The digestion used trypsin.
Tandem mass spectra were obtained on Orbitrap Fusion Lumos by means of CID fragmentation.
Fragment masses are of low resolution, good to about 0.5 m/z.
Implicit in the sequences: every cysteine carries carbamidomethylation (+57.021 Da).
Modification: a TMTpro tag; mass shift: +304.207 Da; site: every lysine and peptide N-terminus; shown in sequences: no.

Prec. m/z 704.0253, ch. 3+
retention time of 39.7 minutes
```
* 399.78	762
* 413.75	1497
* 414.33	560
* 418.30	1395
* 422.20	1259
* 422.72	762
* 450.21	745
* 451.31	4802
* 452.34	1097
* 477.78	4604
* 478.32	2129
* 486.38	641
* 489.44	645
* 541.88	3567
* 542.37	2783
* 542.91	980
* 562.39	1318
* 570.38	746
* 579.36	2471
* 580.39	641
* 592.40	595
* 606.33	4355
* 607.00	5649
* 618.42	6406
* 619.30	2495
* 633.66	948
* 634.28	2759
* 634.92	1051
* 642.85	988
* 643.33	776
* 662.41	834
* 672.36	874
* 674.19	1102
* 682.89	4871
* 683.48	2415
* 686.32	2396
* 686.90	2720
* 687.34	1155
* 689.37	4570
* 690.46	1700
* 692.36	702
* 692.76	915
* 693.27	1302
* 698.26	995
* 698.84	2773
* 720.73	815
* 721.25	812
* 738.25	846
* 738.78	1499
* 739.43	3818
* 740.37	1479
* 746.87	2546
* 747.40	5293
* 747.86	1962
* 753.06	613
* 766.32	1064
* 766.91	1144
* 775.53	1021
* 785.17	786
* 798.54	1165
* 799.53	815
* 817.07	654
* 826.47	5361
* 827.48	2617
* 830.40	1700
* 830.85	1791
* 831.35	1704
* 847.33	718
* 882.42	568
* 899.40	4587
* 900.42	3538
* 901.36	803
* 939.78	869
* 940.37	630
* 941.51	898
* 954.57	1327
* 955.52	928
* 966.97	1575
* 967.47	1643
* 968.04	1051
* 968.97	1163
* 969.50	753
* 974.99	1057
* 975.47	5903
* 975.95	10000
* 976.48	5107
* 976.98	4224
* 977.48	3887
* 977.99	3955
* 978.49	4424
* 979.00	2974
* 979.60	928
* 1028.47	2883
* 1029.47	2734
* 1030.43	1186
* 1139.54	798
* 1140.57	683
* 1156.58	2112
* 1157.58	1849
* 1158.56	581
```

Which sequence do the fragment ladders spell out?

The precursor is at m/z 704.0253, its charge is 3+, and its neutral mass is 2109.054 Da.

Take water plus a proton (19.018) as the start and read the y series from the C-terminus:
y1 451.31: +432.29 = K(+304.21)
y2 579.36: +128.05 = Q
y3 739.43: +160.07 = C(+57.02)
y4 899.40: +159.97 = C(+57.02)
y5 1028.47: +129.07 = E
y6 1156.58: +128.11 = Q
Taking the last y ion from MH+ leaves 953.48 = an open gap

b-ion series, N-terminus onward, starting at 1.007 (a proton):
b1 418.30: +417.29 = L/I with the terminal +304.21
b2 489.44: +71.14 = A
b3 618.42: +128.98 = E
b4 689.37: +70.95 = A
b5 826.47: +137.10 = H
b6 954.57: +128.10 = Q

The match is the peptide LAEAHQQECCQK. Its calculated mass is 2109.059 Da. The mass differences alone cannot distinguish L from I.

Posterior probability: 99%
Annotated peaks:
451.31,y1 +K
579.36,y2 +Q
739.43,y3 +C
899.40,y4 +C
450.21,y4^2
1028.47,y5 +E
1156.58,y6 +Q
642.85,y7^2 +Q
746.87,y9^2 +AH
418.30,b1 +L
489.44,b2 +A
618.42,b3 +E
689.37,b4 +A
826.47,b5 +H
413.75,b5^2
954.57,b6 +Q
477.78,b6^2
541.88,b7^2 +Q
606.33,b8^2 +E
686.32,b9^2 +C
766.32,b10^2 +C
830.40,b11^2 +Q
562.39,y2-17
882.42,y4-17
1139.54,y6-17
452.34,y1 iso1
580.39,y2 iso1
619.30,b3 iso1
690.46,b4 iso1
740.37,y3 iso1
827.48,b5 iso1
955.52,b6 iso1
1140.57,y6-17 iso1
1157.58,y6 iso1